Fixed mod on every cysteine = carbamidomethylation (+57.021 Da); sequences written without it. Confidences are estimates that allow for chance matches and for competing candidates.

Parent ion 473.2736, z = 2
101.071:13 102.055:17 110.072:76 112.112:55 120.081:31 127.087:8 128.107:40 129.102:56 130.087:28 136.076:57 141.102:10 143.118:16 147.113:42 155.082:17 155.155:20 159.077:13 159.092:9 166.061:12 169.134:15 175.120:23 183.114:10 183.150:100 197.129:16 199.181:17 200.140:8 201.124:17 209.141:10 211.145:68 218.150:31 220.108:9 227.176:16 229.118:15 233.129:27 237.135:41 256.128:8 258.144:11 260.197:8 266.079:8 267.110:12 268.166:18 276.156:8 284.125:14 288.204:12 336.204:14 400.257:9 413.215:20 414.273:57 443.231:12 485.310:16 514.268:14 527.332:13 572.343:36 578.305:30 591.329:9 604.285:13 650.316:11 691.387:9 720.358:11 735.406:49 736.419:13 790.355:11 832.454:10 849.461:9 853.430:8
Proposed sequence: (+26.02)-IAYSAPVAK
Match probability: 0.80
Other candidates: anything else (0.20)
Neutral mass: 944.533 Da
Matched peaks:
  112.112 a1
  129.102 y1-18
  130.087 y1-17
  136.076 immonium Y
  147.113 y1
  159.077 internal-SA
  169.134 internal-PV-28
  183.150 a2
  197.129 internal-PV
  200.140 y2-18
  201.124 y2-17
  211.145 b2
  218.150 y2
  256.128 internal-SAP
  268.166 internal-APV
  414.273 y4
  443.231 b4-18
  485.310 y5
  514.268 b5-18
  572.343 y6
  735.406 y7

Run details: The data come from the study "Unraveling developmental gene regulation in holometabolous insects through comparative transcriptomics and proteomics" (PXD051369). The analysed material came from Bombyx mori. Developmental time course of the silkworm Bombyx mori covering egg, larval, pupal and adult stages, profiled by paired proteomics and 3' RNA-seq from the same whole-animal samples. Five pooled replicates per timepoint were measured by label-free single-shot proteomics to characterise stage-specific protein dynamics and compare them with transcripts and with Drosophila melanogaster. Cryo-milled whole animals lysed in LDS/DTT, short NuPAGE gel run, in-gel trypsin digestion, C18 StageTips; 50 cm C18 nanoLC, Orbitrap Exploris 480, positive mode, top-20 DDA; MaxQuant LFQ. Sample details: material: whole animal; time: pupa, day 3 post-pupation; stage: pupa. Digestion of the proteins employed trypsin. MS instrument: Orbitrap Exploris 480 | fragmentation: HCD.